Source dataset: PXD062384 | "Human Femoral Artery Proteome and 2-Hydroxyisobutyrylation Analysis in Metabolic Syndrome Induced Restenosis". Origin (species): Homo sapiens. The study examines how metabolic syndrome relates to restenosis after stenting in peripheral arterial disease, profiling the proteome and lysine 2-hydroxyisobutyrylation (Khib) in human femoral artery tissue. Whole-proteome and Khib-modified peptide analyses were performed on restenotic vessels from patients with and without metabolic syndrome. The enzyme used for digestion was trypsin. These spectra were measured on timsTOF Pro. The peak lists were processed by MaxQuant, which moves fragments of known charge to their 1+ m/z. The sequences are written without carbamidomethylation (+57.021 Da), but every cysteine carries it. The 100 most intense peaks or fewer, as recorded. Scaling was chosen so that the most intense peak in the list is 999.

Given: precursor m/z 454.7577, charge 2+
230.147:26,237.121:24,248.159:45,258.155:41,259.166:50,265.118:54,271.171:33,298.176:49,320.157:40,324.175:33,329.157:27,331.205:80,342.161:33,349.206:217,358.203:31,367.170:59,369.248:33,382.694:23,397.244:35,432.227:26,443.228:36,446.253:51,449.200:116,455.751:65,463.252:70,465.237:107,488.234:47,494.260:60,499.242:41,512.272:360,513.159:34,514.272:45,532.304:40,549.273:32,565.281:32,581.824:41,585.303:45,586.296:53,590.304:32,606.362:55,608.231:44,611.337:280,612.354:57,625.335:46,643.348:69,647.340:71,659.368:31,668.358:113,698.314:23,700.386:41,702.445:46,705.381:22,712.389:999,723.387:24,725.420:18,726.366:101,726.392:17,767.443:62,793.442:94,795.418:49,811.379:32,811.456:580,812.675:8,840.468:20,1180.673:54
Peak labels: 248.159 = y2; 349.206 = y3; 512.272 = y4; 611.337 = y5; 712.389 = y6; 811.456 = y7; 298.176 = b3; 397.244 = b4; 230.147 = y2-H2O; 494.260 = y4-H2O; 793.442 = y7-H2O; 643.348 = b6-H2O; 369.248 = a4; 237.121 = int. YT-CO; 265.118 = int. YT; 463.252 = int. VTVY; 465.237 = int. TVYT
Hits:
  PVTVYTTK (99%)
PTMs: none
Elemental formula: C42H69N9O13
Cleavages seen: 6 of 7
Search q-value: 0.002
Protein match: Periostin (POSTN, Q15063)
Protein positions: 665-672
Species: Homo sapiens
Neutral mass: 907.501 Da
Termini: one end was not made by the enzyme